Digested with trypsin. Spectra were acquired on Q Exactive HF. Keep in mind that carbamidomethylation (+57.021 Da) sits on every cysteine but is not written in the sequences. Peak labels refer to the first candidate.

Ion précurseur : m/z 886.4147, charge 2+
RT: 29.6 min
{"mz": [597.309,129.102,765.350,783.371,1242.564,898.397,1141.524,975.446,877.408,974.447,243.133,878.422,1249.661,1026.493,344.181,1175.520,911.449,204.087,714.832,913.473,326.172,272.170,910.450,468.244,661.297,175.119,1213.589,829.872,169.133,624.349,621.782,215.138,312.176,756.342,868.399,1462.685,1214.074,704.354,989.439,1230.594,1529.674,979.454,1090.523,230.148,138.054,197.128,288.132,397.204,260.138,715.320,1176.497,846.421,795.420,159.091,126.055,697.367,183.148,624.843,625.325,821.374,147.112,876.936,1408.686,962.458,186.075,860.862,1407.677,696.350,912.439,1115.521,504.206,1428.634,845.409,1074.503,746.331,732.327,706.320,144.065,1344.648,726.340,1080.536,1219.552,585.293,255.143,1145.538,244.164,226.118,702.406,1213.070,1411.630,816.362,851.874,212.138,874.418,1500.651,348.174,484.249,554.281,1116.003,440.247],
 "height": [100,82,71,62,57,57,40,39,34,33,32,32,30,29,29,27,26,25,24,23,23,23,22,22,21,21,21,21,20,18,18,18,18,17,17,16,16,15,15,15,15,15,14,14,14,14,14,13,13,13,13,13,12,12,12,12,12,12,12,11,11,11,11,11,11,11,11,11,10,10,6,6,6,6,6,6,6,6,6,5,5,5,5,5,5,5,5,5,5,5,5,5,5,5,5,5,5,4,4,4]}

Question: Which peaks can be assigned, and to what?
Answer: 159.091 imm. W, 175.119 y(1), 215.138 a(2), 243.133 b(2), 255.143 y(2)-NH3, 260.138 int. TW-CO, 272.170 y(2), 288.132 int. TW, 326.172 b(3)-H2O, 344.181 b(3), 504.206 int. TWTD, 597.309 y(5), 621.782 y(11) 2+, 706.320 y(12)-NH3 2+, 714.832 y(12) 2+, 726.340 y(6), 746.331 b(6), 756.342 y(13)-H2O 2+, 765.350 y(13) 2+, 783.371 y(7), 829.872 y(14) 2+, 874.418 b(7), 877.408 precursor-H2O 2+, 898.397 y(8), 989.439 b(8), 1026.493 y(9), 1141.524 y(10), 1175.520 b(10), 1242.564 y(11), 1411.630 y(12)-NH3, 1428.634 y(12), 1500.651 b(13), 1529.674 y(13)

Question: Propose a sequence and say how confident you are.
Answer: IETWTDKDGEPNNPR, probability 99%